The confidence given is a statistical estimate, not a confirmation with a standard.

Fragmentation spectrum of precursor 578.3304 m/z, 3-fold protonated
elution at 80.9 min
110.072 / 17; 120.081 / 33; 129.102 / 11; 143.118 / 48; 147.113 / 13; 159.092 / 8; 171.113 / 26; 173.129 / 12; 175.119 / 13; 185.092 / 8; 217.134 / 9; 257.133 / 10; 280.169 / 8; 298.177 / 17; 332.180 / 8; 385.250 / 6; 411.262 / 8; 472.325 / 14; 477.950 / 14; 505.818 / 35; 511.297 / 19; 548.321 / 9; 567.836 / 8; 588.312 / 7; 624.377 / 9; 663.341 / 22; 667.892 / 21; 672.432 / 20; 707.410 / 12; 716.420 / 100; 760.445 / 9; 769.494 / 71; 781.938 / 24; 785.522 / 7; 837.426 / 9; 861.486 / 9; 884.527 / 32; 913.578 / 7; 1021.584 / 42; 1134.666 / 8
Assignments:
y1	175.119
y4	472.325
y6	672.432
y7	769.494
y7²⁺	385.250
y8	884.527
y9	1021.584
y9²⁺	511.297
y10	1134.666
y10²⁺	567.836
y11²⁺	624.377
y12²⁺	667.892
y13²⁺	716.420
y13³⁺	477.950
y14²⁺	781.938
b2	171.113
y13-H2O²⁺	707.410
a2	143.118
internal PS	185.092
internal PSL	298.177
internal PSLL	411.262
internal PSLLH	548.321
immonium H	110.072
Leading candidate: GLMPSLLHDPTVLLAR
Confidence: high
Runners-up: none
Modified residues: none | Calculated monoisotopic mass: 1731.9706 Da | Share of listed intensity explained: 72% | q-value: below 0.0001 | From protein: AP-5 complex subunit beta-1 (Ap5b1, Q3TAP4) | Stretches of unproven order: G1-L2, T11-V12, L13-A15

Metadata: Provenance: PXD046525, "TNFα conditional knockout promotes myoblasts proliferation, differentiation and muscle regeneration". Taxonomy: Mus musculus. Nuclear/cytoplasmic protein kit extraction, sonication, acetone precipitation, trypsin digestion, DTT/IAA; nanoLC (EASY-nLC 1200, 25 cm C18, 90 min gradient) on Orbitrap Exploris 480 with FAIMS (-45/-65 V), DDA top-25 HCD. Proteins were cut into peptides with trypsin. The fragmentation method was HCD, and the measurements were made on Orbitrap Exploris 480.